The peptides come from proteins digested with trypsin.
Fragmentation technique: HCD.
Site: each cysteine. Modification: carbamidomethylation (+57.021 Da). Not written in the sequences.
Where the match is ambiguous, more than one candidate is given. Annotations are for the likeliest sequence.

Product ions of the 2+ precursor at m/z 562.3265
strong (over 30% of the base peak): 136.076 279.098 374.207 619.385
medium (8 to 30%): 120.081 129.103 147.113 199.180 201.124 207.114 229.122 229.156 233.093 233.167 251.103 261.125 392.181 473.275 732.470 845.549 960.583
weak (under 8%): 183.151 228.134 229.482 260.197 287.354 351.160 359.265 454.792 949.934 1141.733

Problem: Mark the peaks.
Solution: 147.11 = y1 +K, 359.27 = y3 +LV, 619.39 = y5 +PY, 732.47 = y6 +I, 845.55 = y7 +L, 960.58 = y8 +D, 279.10 = b2 +YD, 392.18 = b3 +L, 129.10 = y1-18, 229.16 = y2-17, 251.10 = a2, 261.13 = int PY, 374.21 = int IPY, 473.28 = int PYLV, 136.08 = Imm-Y

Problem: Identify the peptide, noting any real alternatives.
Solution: YDLIPYLVK
Confidence: very high
Alternatives: n/a

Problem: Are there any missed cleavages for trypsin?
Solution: It has none.

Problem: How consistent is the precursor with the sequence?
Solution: Calculated m/z 562.3235 implies an error of +5.3 ppm.

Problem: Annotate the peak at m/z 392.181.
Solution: m/z 392.181 is identified as b3, representing the first 3 residues (YDL), charge 1+.